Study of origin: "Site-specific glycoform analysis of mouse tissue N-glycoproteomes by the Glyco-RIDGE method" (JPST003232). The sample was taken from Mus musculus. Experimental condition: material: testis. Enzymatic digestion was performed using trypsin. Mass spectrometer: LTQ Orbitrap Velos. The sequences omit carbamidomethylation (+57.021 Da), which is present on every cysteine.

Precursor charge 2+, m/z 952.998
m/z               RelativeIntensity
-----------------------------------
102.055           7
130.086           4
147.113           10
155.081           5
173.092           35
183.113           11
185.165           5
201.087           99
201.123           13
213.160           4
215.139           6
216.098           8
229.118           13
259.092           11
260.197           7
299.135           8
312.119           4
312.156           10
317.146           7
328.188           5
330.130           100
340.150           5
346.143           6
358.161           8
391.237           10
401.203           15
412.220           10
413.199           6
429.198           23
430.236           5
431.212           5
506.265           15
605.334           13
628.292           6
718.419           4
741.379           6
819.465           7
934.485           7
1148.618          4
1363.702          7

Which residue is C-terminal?
K, that is, lysine.

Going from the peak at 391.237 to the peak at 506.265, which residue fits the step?
The step is 115.028; aspartate (D) has residue mass 115.027 and matches it.

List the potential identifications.
AEEVISQTIDTIVDMIK
Chance of being right: 99%

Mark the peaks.
102.055: imm E; 130.086: y1-NH3; 147.113: y1; 173.092: a2; 183.113: int. IS-H2O; 185.165: int. VI-CO; 201.087: b2; 201.123: int. IS; 213.160: int. VI; 215.139: int. TI; 216.098: int. SQ; 229.118: int. EV; 259.092: int. EE; 260.197: y2; 299.135: int. SQT-H2O; 312.119: b3-H2O; 317.146: int. SQT; 328.188: int. IVD; 330.130: b3; 340.150: int. EEV-H2O; 346.143: int. VDM; 358.161: int. EEV; 391.237: y3; 401.203: a4; 429.198: b4; 431.212: int. TIDT; 506.265: y4; 605.334: y5; 718.419: y6; 819.465: y7; 934.485: y8; 1148.618: y10